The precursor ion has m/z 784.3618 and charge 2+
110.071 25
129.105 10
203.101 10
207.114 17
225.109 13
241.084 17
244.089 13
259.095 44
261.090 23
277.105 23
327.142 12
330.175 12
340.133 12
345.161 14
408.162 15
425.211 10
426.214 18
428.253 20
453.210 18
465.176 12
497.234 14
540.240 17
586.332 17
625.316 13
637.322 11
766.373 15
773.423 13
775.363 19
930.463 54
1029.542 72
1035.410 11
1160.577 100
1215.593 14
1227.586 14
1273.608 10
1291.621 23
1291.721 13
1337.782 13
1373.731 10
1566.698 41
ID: KGEISATQDVMMEE
Confidence: fairly confident
Calculated mass: 1566.6906 Da
Mass error: +11.8 ppm
Share of listed intensity explained: 55%
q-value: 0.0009
From protein: Bleomycin hydrolase (BLMH, Q13867)
Observed mass: 1566.709 Da
Order taken from the database: K1-I4, S5-A6, T7-D9
Fragment matches:
b11: 1160.577
b10: 1029.542
b9: 930.463
y2-H2O: 259.095
b12: 1291.621
internal-ME: 261.090
y2: 277.105
b4: 428.253
precursor-H2O++: 775.363
b6: 586.332
y3: 408.162
internal-EIS: 330.175
y9-H2O: 1035.410
b12-H2O++: 637.322
b12-H2O: 1273.608

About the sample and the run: This one is from Homo sapiens. Recorded for this sample: run type: fraction series; strain: IHW09063; material: HLA-homozygous B lymphoblastoid cells; medium: RPMI with 15% fetal bovine serum and sodium pyruvate; extract: HLA-DQ-bound peptides (SPVL3 antibody affinity eluate); fraction: RP-HPLC fraction 20. No enzymatic digestion preceded the measurement of these peptides. Source instrument: TripleTOF 5600.